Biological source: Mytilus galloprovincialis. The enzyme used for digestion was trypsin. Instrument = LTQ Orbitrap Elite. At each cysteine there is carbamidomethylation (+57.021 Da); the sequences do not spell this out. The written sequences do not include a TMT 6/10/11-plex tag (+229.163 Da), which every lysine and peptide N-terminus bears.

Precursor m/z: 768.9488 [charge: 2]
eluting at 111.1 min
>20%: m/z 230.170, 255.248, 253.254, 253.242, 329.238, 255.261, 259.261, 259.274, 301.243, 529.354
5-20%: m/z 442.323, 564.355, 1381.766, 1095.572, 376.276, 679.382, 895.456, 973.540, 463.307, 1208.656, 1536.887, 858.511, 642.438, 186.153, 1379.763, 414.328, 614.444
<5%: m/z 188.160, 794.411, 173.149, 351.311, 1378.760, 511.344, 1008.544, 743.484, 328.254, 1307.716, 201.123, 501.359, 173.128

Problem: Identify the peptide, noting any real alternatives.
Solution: VISLTDDTSK
Est. probability: 99%
Runners-up: none

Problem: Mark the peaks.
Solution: whole tag at 230.170, a1 at 301.243, b1 at 329.238, y1 at 376.276, a2 at 414.328, b2 at 442.323, y2 at 463.307, a3 at 501.359, b3-H2O at 511.344, b3 at 529.354, y3 at 564.355, a4 at 614.444, b4 at 642.438, y4 at 679.382, b5 at 743.484, y5 at 794.411, b6 at 858.511, y6 at 895.456, b7 at 973.540, y7 at 1008.544, y8 at 1095.572, y9 at 1208.656, precursor at 1536.887